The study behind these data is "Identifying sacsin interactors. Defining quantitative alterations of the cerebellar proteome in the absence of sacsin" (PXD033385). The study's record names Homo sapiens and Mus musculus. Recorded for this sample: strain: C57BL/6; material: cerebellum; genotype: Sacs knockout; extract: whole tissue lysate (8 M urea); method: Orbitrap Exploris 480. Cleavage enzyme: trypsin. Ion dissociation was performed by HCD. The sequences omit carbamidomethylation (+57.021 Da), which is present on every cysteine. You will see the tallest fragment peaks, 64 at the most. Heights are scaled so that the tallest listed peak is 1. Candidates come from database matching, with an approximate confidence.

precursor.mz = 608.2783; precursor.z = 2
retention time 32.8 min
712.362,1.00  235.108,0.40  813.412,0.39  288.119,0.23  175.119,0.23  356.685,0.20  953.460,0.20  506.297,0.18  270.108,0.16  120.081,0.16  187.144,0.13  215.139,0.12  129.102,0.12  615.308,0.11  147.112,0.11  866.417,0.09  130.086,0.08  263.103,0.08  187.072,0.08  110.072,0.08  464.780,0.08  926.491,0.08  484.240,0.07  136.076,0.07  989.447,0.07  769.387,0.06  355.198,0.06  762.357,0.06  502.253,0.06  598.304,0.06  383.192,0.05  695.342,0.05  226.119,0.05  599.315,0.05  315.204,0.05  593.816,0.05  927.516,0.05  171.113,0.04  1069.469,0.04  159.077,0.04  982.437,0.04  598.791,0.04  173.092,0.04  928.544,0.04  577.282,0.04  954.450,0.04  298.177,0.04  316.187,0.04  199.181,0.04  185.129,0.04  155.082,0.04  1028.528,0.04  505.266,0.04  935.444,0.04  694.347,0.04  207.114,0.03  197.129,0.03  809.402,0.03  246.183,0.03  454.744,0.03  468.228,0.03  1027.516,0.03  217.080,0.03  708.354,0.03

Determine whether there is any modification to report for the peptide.
Nope.

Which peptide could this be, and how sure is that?
* DFSGTSDPYVK [confident]

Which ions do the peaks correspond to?
120.081 = immonium F | 129.102 = y1-H2O | 130.086 = y1-NH3 | 136.076 = immonium Y | 147.112 = y1 | 235.108 = a2 | 246.183 = y2 | 263.103 = b2 | 468.228 = y9-H2O++ | 506.297 = y4 | 708.354 = y6 | 809.402 = y7 | 866.417 = y8 | 935.444 = y9-H2O | 953.460 = y9

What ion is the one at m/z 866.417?
The annotation at m/z 866.417 is y8, which stands for the last 8 residues (GTSDPYVK), charge 1+.

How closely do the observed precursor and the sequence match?
Expected m/z 608.2800; deviation -2.9 ppm.